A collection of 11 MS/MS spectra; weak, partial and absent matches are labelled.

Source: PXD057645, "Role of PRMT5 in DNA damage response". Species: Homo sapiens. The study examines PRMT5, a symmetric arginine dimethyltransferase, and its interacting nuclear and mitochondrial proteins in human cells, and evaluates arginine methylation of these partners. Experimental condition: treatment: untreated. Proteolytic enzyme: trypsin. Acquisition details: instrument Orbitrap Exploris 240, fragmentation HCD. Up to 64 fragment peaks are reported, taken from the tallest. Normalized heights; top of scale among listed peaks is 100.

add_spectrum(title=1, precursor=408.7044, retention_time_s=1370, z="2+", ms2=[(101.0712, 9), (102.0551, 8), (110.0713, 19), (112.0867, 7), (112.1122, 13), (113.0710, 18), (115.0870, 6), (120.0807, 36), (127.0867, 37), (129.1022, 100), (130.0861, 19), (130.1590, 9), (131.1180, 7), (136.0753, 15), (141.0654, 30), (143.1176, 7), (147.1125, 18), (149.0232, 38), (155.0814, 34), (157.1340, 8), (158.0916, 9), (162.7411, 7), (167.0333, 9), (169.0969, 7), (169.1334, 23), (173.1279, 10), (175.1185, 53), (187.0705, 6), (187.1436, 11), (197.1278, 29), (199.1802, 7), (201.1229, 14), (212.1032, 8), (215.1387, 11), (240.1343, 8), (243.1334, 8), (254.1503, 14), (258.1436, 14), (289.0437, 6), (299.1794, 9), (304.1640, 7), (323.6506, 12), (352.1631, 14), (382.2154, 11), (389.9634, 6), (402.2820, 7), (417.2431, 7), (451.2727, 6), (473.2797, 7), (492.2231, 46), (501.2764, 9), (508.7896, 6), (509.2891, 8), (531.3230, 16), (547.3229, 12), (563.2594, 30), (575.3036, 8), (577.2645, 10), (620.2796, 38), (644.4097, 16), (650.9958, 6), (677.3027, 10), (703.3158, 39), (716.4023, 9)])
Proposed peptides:
  (+26.02)-LGGAGMER (confidence 50%)
Assignments: y1 = 175.1185, y4 = 492.2231, y6 = 620.2796, y5 = 563.2594, b2 = 197.1278, a2 = 169.1334, b3 = 254.1503, a1 = 112.1122, y7 = 677.3027, y1-NH3 = 158.0916, imm(E) = 102.0551, y2 = 304.1640, imm(R-NH3) = 112.0867

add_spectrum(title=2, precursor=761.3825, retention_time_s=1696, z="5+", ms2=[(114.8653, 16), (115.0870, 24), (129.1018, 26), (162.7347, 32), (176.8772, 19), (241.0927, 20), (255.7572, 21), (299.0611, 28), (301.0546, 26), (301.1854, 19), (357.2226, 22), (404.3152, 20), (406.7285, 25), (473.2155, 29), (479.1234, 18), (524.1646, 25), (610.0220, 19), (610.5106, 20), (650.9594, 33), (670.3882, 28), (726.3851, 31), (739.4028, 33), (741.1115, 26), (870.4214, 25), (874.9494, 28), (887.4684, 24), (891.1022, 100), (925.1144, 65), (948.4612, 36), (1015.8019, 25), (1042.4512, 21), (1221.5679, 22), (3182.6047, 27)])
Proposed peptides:
  KKAEAAAAAM(+15.99)ATPARPGEAEDAAERPLQDEPAAAAGPGK at M+1 (confidence 35%)
  KKAEAAAAAMATPARP(+15.99)GEAEDAAERPLQDEPAAAAGPGK at M+1 (confidence 25%)
These differ only in where the modification sits.
Assignments, taking the likeliest candidate: y27+++ = 891.1022, y29+++ = 948.4612, y9 = 739.4028, b7 = 670.3882, y18++ = 874.9494, b2++ = 129.1018, b9++ = 406.7285, y3 = 301.1854

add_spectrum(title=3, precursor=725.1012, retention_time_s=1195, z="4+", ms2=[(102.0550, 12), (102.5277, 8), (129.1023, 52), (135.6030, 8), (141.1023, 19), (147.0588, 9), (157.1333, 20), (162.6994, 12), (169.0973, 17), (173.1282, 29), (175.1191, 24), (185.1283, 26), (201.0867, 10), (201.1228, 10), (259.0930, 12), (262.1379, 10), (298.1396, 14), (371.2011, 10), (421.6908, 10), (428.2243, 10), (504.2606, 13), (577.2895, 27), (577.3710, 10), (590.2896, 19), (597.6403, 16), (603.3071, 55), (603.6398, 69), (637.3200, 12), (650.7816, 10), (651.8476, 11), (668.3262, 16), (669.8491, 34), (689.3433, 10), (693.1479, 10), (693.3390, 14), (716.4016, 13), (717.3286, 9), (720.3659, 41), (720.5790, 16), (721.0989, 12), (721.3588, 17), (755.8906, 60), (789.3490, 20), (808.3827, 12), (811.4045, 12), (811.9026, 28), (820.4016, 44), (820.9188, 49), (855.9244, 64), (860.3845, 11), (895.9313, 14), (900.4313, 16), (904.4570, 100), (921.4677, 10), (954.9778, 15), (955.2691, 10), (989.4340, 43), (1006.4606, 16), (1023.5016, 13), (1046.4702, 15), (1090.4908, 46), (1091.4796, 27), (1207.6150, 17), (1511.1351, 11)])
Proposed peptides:
  SLC(+57.02)RE(+14.02)EAETPAEATGKPQRDEAGPQR (confidence 15%)
  SLC(+57.02)REE(+14.02)AETPAEATGKPQRDEAGPQR (confidence 15%)
  SLC(+57.02)R(+14.02)EEAETPAEATGKPQRDEAGPQR (confidence 15%)
These differ only in where the modification sits.
Assignments, taking the likeliest candidate: y17++ = 904.4570, y17+++ isotope = 603.6398, y16++ = 855.9244, y14++ = 755.8906, y17+++ = 603.3071, b9 = 1090.4908, y15++ = 820.4016, b8 = 989.4340, y13++ = 720.3659, y12++ = 669.8491, a2 = 173.1282, y15-NH3++ = 811.9026, y10++ = 577.2895, y1 = 175.1191, b6 = 789.3490, int(PA-CO) = 141.1023, int(PA) = 169.0973, y18++ = 954.9778, y17-NH3++ = 895.9313, int(PAE) = 298.1396, y14+++ = 504.2606, y15-H2O++ = 811.4045, imm(E) = 102.0550, b7 = 860.3845, b2 = 201.1228, int(EA) = 201.0867, b7-H2O++ = 421.6908

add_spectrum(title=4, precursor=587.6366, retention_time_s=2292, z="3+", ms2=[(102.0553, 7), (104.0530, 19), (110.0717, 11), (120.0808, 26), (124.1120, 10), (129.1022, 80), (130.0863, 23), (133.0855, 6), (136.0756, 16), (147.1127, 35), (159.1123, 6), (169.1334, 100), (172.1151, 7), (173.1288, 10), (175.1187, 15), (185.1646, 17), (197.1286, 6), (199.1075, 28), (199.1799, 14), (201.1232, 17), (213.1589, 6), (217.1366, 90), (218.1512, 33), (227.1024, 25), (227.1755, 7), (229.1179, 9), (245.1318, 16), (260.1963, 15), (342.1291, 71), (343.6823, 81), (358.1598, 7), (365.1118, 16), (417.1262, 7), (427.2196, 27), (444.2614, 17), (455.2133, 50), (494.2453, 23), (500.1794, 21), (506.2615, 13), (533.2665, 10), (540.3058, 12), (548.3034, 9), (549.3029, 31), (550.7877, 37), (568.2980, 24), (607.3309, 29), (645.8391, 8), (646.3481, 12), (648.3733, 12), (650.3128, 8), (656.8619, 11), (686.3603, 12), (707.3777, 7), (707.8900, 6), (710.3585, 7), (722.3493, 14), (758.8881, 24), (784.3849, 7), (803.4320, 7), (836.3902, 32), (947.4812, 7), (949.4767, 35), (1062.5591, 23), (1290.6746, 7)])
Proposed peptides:
  IMPEDIIINC(+71.04)SKDAK (confidence 90%)
Matched intensity: 47%; Protein: DNA topoisomerase 1 (TOP1, P11387)
Assignments: a2 = 217.1366, y1-H2O = 129.1022, int(PED) = 342.1291, int(PEDI) = 455.2133, y1 = 147.1127, y8 = 949.4767, y2 = 218.1512, y7 = 836.3902, int(PEDII) = 568.2980, y13++ = 758.8881, y9 = 1062.5591, y1-NH3 = 130.0863, imm(M) = 104.0530, y2-NH3 = 201.1232, b2 = 245.1318, y6 = 722.3493, y13+++ = 506.2615, y5 = 548.3034, y11++ = 645.8391, y11 = 1290.6746, int(EDI) = 358.1598, y12++ = 710.3585, imm(E) = 102.0553

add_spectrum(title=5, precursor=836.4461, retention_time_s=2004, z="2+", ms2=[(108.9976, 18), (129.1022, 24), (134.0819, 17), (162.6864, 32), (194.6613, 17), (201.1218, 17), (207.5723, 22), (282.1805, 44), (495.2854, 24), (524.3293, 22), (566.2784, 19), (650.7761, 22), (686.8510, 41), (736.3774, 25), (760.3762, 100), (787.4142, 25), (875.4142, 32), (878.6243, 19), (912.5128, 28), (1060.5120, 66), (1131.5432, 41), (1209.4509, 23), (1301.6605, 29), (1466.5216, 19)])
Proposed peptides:
  VTVAGLAGKDPVQC(+57.02)SR(+14.02) (confidence 35%)
Assignments: y6 = 760.3762, y9 = 1060.5120, b3-H2O = 282.1805, y10 = 1131.5432, y13++ = 686.8510, y7 = 875.4142, y12 = 1301.6605, b10 = 912.5128, y14++ = 736.3774, y10++ = 566.2784, b2 = 201.1218

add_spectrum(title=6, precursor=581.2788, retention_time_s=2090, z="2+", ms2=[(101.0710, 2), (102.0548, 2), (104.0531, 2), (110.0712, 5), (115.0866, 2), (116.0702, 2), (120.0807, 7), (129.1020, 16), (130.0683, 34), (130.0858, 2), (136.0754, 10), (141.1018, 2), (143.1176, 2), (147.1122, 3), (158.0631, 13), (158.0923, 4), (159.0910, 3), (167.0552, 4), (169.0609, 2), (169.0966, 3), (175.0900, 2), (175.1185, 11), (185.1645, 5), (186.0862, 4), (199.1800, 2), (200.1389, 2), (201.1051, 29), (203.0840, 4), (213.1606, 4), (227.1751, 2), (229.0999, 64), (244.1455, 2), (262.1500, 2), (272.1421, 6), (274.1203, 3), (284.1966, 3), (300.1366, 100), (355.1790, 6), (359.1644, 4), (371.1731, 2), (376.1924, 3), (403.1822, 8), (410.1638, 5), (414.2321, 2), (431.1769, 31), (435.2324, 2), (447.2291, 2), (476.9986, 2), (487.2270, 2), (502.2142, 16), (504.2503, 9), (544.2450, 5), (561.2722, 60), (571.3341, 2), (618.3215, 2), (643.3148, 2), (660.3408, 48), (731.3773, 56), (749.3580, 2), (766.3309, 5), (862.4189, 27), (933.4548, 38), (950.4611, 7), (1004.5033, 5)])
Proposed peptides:
  (+26.02)-MAAMAVGGAGGSR (confidence 90%)
Matched intensity: 82%; Protein: Protein arginine N-methyltransferase 5 (PRMT5, O14744)
Assignments: b3 = 300.1366, b2 = 229.0999, y7 = 561.2722, y9 = 731.3773, y8 = 660.3408, y11 = 933.4548, a1 = 130.0683, b4 = 431.1769, a2 = 201.1051, y10 = 862.4189, b5 = 502.2142, b1 = 158.0631, y1 = 175.1185, y6 = 504.2503, a4 = 403.1822, a3 = 272.1421, y7-NH3 = 544.2450, y4-NH3 = 359.1644, int(GGA) = 186.0862, int(AM) = 203.0840, y1-NH3 = 158.0923, y4 = 376.1924, int(AAM) = 274.1203, imm(M) = 104.0531, y5 = 447.2291, int(AM-CO) = 175.0900, y8-NH3 = 643.3148, y2 = 262.1500, y6-NH3 = 487.2270

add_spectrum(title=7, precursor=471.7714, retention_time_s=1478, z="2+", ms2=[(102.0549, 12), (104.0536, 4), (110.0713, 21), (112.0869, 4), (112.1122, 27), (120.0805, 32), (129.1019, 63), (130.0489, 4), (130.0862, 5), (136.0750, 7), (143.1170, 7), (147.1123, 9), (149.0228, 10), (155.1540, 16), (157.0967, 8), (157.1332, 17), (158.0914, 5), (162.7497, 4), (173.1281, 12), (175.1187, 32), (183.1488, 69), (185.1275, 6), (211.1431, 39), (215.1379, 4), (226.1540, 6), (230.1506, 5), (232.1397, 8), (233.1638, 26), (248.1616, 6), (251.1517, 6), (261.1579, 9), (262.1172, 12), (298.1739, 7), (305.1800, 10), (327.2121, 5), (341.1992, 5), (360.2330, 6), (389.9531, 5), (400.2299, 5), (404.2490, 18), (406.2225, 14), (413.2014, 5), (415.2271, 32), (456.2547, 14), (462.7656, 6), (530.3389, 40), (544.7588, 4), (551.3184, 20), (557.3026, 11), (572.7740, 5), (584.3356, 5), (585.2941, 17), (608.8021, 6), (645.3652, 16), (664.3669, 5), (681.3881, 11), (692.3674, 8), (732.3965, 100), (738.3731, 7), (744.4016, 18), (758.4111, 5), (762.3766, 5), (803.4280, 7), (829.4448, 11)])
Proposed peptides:
  (+26.02)-IASDGLKGR (confidence 40%)
Assignments: y7 = 732.3965, a2 = 183.1488, y5 = 530.3389, b2 = 211.1431, y1 = 175.1187, a1 = 112.1122, y6 = 645.3652, y2 = 232.1397, y8 = 803.4280, b3 = 298.1739, precursor-H2O++ = 462.7656, y3 = 360.2330, b4 = 413.2014, y1-NH3 = 158.0914, imm(R-NH3) = 112.0869

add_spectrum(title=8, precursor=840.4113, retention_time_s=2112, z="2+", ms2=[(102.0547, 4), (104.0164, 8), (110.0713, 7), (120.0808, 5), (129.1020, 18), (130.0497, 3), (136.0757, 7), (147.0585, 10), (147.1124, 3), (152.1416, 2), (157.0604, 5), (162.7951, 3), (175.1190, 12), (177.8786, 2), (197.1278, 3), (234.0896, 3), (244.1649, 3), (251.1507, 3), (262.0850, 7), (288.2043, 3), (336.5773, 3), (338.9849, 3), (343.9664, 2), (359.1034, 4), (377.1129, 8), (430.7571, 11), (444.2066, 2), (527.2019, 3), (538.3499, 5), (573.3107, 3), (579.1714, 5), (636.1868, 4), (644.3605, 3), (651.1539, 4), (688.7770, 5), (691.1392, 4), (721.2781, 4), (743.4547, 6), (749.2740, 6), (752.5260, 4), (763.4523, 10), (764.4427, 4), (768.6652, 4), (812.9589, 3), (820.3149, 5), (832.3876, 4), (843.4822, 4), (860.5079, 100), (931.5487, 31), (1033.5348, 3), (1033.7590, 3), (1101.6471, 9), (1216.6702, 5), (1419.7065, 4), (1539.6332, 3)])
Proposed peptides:
  C(+71.04)SDSDGLAPPQHLIR (confidence 70%)
Assignments: y7 = 860.5079, y8 = 931.5487, y1 = 175.1190, y7++ = 430.7571, a1 = 147.0585, y6 = 763.4523, y10 = 1101.6471, b3 = 377.1129, imm(H) = 110.0713, b2 = 262.0850, b7 = 749.2740, b5 = 579.1714, y4 = 538.3499, b8 = 820.3149, y11 = 1216.6702, a7 = 721.2781, y7-NH3 = 843.4822, b6 = 636.1868, b3-H2O = 359.1034, int(PPQHL) = 573.3107, y2 = 288.2043, int(HL) = 251.1507, a2 = 234.0896

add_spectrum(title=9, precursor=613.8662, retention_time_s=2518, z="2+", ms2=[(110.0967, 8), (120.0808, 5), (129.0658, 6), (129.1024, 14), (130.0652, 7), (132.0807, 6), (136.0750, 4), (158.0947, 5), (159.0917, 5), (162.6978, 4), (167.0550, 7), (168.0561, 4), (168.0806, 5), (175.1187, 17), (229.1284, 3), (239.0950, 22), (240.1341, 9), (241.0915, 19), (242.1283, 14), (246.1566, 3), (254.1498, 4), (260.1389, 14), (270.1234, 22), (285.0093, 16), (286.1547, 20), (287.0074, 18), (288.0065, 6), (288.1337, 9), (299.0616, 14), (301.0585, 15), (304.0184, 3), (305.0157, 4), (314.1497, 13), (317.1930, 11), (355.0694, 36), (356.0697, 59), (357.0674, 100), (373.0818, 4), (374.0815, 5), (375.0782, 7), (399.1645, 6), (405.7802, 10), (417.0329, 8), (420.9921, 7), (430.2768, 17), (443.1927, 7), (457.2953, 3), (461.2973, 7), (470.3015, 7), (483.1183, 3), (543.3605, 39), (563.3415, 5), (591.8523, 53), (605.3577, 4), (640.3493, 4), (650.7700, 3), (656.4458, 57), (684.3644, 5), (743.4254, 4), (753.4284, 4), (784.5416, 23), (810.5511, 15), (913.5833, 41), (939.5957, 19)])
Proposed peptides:
  (+26.02)-TWEKLLLAAR (confidence 40%)
Assignments: y6 = 656.4458, y8 = 913.5833, y5 = 543.3605, y7 = 784.5416, a2 = 286.1547, y1 = 175.1187, y4 = 430.2768, b2 = 314.1497, y3 = 317.1930, b3 = 443.1927, imm(W) = 159.0917, y1-NH3 = 158.0947, precursor-NH3++ = 605.3577, y8++ = 457.2953, y2-NH3 = 229.1284, y2 = 246.1566

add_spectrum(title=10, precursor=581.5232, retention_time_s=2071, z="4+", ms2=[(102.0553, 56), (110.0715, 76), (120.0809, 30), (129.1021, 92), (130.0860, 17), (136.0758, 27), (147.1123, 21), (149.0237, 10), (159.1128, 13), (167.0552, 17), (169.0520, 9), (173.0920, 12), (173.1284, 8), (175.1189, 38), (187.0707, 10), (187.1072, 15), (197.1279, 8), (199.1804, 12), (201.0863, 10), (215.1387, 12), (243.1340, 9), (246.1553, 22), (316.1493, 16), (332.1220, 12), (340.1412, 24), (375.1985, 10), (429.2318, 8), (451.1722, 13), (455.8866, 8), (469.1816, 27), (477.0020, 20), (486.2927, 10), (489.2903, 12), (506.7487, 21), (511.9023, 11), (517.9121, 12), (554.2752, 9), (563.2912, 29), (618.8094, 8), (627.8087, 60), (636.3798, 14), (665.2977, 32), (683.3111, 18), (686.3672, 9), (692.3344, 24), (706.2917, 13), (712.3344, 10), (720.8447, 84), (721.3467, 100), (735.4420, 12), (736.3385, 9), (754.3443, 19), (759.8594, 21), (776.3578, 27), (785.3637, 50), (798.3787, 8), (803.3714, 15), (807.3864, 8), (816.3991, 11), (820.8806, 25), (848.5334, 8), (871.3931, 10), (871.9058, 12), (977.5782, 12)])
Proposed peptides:
  HW(+15.99)ELTAEGEEIAREGSHEAR (confidence 65%)
  H(+15.99)WELTAEGEEIAREGSHEAR (confidence 10%)
These differ only in where the modification sits.
Assignments, taking the likeliest candidate: y13++ isotope = 721.3467, y13++ = 720.8447, imm(H) = 110.0715, y11++ = 627.8087, imm(E) = 102.0553, y1 = 175.1189, b5-H2O = 665.2977, y10++ = 563.2912, b3 = 469.1816, y14-H2O++ = 776.3578, y15++ = 820.8806, y12++ = 692.3344, b2 = 340.1412, y2 = 246.1553, y9++ = 506.7487, b6 = 754.3443, b5 = 683.3111, b3-H2O = 451.1722, int(TA) = 173.0920, int(LT) = 215.1387, int(W(+15.99)E) = 332.1220, int(EG) = 187.0707, y3 = 375.1985, y13-NH3++ = 712.3344, int(AE) = 201.0863, int(EL) = 243.1340, b6-H2O = 736.3385, y11-H2O++ = 618.8094, int(LT-H2O) = 197.1279

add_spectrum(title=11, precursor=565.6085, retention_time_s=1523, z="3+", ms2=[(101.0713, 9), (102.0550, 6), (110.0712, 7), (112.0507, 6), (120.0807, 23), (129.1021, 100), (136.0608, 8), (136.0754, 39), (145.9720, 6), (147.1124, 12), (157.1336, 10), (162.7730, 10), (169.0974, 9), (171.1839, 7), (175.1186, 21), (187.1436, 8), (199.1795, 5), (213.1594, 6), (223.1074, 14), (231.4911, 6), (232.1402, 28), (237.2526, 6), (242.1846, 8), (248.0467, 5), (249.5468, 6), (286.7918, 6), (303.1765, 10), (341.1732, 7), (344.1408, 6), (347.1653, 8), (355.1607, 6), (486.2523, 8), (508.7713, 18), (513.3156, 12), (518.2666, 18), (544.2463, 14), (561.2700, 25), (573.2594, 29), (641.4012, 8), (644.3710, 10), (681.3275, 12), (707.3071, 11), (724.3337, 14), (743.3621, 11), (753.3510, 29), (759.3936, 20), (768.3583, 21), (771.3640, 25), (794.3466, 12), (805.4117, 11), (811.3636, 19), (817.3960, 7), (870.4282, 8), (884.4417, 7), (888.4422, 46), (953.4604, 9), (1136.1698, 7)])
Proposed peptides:
  RTEEGPTLSYGR(+0.98)DGR (confidence 90%)
Matched intensity: 38%; Protein: Matrin-3 (MATR3, P43243)
Assignments: imm(Y) = 136.0754, b7-H2O = 753.3510, b5 = 573.2594, y2 = 232.1402, b7 = 771.3640, y5 = 561.2700, y1 = 175.1186, y7 = 811.3636, y6 = 724.3337, y5-NH3 = 544.2463, y7-NH3 = 794.3466, y6-NH3 = 707.3071, a7 = 743.3621, b9-H2O = 953.4604, y3 = 347.1653, b8 = 884.4417, imm(E) = 102.0550